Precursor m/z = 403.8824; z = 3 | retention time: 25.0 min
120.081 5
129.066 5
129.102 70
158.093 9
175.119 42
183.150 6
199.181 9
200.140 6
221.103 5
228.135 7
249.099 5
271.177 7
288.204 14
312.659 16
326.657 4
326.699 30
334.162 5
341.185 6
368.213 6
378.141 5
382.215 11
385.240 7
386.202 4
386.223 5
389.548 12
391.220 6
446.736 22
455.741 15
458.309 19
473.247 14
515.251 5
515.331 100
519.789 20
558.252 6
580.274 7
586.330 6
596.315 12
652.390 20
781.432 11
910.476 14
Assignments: y1 +R 175.119, y2 +I 288.204, y4 +GL 458.309, y5 +G 515.331, y6 +H 652.390, y6++ 326.699, y7 +E 781.432, y7++ 391.220, y8 +E 910.476, y8++ 455.741, y9++ +K 519.789, b5 558.252, y1-NH3 158.093, y2-NH3 271.177, y7-H2O++ 382.215, y8-H2O++ 446.736, int(AK) 200.140, int(GGL) 228.135
Leading candidate: [+43.0058]-GAKEEHGGLIR - near certain
Mods: carbamylation on the N-terminus
Calculated monoisotopic mass: 1208.6262 Da
Mass error: -0.7 ppm
Matched intensity: 62%
Protein: Splicing factor U2AF 65 kDa subunit (U2AF2, P26368)
Residues: 68-78
Protein's organism: Homo sapiens
Measured neutral mass: 1208.625 Da

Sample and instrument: Species: Homo sapiens. Sample conditions: clinical group: histologically normal; time: fetal; material: heart; extract: basic reversed-phase peptide fractionation; method: basic reversed-phase fractionation, LTQ Orbitrap Elite; fraction: 04. The digest was prepared with trypsin. Peptide fragmentation: HCD.